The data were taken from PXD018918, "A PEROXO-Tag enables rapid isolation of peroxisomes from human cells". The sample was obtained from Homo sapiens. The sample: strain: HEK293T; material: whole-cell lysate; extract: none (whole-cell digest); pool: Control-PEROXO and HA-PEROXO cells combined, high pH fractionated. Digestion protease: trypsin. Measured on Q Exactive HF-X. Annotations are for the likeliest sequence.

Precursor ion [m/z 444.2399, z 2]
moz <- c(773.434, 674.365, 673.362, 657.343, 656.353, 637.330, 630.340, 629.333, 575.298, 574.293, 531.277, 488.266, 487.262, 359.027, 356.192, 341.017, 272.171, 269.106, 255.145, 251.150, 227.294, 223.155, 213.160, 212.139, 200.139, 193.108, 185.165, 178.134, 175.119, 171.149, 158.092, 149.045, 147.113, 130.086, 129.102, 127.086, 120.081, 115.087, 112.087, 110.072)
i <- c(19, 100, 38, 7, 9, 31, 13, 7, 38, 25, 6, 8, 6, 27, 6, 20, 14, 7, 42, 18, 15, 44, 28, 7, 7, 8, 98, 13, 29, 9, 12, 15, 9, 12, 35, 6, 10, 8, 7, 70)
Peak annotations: 110.072 [immonium H]; 112.087 [immonium R-NH3]; 158.092 [y1-NH3]; 175.119 [y1]; 223.155 [a2]; 251.150 [b2]; 637.330 [y5]
Call: HLPYTTR
Est. probability: 70%
Precursor neutral mass: 886.465 Da